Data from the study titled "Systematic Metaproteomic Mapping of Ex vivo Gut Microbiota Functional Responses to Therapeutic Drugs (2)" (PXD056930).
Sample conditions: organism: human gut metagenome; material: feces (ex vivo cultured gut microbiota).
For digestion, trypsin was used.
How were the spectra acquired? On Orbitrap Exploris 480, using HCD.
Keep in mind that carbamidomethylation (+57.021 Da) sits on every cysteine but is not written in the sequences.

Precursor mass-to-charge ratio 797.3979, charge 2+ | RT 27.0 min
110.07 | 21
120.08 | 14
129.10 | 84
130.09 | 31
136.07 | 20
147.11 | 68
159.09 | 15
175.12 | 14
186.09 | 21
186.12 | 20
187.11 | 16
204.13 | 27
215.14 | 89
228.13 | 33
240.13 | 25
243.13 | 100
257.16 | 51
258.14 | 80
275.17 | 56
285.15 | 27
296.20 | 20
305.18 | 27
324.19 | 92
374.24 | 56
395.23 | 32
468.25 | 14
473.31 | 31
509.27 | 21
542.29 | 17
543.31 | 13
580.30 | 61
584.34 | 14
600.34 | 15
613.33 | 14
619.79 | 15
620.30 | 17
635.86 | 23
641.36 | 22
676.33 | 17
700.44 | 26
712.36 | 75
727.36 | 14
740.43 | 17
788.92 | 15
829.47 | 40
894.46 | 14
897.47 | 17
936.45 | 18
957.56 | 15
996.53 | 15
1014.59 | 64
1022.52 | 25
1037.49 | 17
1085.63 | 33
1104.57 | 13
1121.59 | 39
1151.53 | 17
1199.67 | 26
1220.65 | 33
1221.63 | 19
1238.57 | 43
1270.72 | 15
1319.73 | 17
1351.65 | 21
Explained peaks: y1+ at 147.11, y2+ at 204.13, y3+ at 305.18, y4+ at 468.25, y6+ at 712.36, y8+ at 936.45, y9+ at 1037.49, y11+ at 1238.57, y11++ at 619.79, y12+ at 1351.65, y12++ at 676.33, b2+ at 243.13, y1-H2O+ at 129.10, y1-NH3+ at 130.09, y2-H2O+ at 186.12, y2-NH3+ at 187.11, b7-H2O+ at 727.36, a2+ at 215.14, immonium H at 110.07, immonium F at 120.08, immonium Y at 136.07, y11++ isotope at 620.30
Match: IEISNTSHPFYTGK (prob. 0.50); LEISNTSHPFYTGK (prob. 0.50)
These differ only by I and L, which have the same mass.